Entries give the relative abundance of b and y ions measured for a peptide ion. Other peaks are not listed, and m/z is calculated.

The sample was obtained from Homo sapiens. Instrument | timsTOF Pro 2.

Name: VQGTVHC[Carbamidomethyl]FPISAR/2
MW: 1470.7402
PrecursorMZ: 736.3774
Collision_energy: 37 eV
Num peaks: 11
333.19 82 y3
386.20 100 b4
543.32 43 y5
622.33 45 b6
690.39 58 y6
782.36 6 b7
850.42 38 y7
929.43 77 b8
987.48 55 y8
1086.55 33 y9
1244.62 87 y11

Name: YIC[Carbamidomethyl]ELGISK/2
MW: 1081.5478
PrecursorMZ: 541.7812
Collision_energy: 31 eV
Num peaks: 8
234.14 72 y2
347.23 64 y3
404.25 71 y4
517.33 48 y5
646.38 83 y6
806.41 100 y7
849.42 50 b7
919.49 62 y8

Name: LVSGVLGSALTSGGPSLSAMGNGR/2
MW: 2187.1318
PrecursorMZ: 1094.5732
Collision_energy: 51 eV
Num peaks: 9
232.14 73 y2
403.20 76 y4
456.28 53 b5
534.25 68 y5
605.28 9 y6
897.54 100 b10
1291.61 55 y14
1404.69 33 y15
1619.78 54 y18

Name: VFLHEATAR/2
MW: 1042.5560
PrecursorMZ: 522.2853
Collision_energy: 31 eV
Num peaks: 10
246.16 41 y2
247.14 28 b2
418.24 52 y4
547.28 100 y5
626.33 50 b5
684.34 39 y6
697.37 28 b6
797.43 16 y7
798.41 20 b7
944.49 14 y8

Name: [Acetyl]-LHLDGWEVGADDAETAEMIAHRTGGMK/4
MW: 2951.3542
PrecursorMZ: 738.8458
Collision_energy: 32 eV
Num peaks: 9
447.21 30 b7++
496.75 56 b8++
615.81 35 y11++
893.42 77 b7
980.95 100 y19++
992.48 46 b8
1030.48 20 y20++
1120.54 2 b10
1230.61 15 y11

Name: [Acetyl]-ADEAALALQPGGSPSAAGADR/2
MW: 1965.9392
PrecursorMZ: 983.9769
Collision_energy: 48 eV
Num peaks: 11
429.16 34 b4
489.24 69 y5
500.20 62 b5
613.28 100 b6
684.32 35 b7
744.36 34 y8
797.40 30 b8
1042.49 57 y12
1170.55 41 y13
1283.63 28 y14
1354.67 28 y15

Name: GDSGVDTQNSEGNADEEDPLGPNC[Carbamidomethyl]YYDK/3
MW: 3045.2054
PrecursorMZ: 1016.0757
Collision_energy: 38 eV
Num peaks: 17
416.18 45 b5
425.20 43 y3
480.20 5 y7++
508.71 55 y8++
531.20 37 b6
613.78 100 y10++
671.29 64 y11++
760.31 61 b8
862.34 35 y6
874.35 65 b9
959.39 34 y7
961.39 45 b10
978.90 43 y17++
1016.41 41 y8
1143.96 13 y20++
1226.55 22 y10
1341.58 50 y11